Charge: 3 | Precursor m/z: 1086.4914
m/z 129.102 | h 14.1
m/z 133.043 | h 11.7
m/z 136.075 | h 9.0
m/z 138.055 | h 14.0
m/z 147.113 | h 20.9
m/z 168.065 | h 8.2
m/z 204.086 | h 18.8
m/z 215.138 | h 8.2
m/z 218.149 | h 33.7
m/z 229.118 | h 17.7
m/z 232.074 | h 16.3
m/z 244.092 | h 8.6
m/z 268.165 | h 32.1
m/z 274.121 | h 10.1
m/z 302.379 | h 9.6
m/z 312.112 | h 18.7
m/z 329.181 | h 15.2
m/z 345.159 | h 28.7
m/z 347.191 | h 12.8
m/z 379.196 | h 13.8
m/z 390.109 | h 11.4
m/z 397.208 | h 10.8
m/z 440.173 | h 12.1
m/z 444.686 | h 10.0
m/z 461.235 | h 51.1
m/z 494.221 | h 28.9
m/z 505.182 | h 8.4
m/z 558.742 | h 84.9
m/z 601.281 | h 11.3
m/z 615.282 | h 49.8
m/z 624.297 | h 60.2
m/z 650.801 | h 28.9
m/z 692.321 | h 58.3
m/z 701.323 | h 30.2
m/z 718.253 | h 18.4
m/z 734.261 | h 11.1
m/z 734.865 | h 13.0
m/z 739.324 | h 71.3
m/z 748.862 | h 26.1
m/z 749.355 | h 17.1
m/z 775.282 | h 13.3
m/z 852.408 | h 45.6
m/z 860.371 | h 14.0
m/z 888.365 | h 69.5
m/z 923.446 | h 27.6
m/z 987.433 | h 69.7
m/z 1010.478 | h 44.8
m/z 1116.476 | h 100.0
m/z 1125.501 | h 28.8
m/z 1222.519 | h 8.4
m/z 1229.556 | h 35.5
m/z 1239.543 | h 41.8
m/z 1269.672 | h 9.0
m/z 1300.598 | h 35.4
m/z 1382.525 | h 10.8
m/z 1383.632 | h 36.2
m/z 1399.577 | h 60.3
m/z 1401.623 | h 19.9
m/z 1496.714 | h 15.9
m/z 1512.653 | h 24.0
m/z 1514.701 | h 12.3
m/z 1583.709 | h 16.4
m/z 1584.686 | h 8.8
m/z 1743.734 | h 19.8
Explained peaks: 147.113 y(1), 218.149 y(2), 347.191 y(3), 461.235 y(4), 624.297 y(5), 739.324 y(6), 852.408 y(7), 923.446 y(8), 1010.478 y(9), 1125.501 y(10), 1239.543 y(11), 1399.577 y(12), 1512.653 y(13), 1583.709 y(14), 1743.734 y(15), 312.112 b(2), 440.173 b(3), 718.253 b(5), 775.282 b(6), 888.365 b(7), 444.686 b(7)++, 987.433 b(8), 494.221 b(8)++, 1116.476 b(9), 558.742 b(9)++, 1229.556 b(10), 615.282 b(10)++, 1300.598 b(11), 650.801 b(11)++, 701.323 b(12)++, 129.102 y(1)-H2O, 329.181 y(3)-H2O, 1222.519 y(11)-NH3, 1383.632 b(12)-H2O, 692.321 b(12)-H2O++, 1496.714 b(13)-H2O, 748.862 b(13)-H2O++, 749.355 b(13)-NH3++, 860.371 a(7), 215.138 internal TI, 229.118 internal VE, 232.074 internal C[+57.0215]A, 244.092 internal NE, 274.121 internal IC[+57.0215], 345.159 internal IC[+57.0215]A, 390.109 internal C[+57.0215]ND, 505.182 internal C[+57.0215]ALC[+57.0215], 133.043 immonium C(cam), 136.075 immonium Y, 1584.686 y(14) isotope
Call: C[+71.0371]HQYDGLVELATIC[+57.0215]ALC[+57.0215]NDSALDYNEAK, moderate, 75%

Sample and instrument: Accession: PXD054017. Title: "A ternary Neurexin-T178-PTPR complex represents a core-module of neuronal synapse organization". Species in the dataset: Mus musculus and Rattus norvegicus. The digest was prepared with trypsin. Note that fragmentation was by HCD.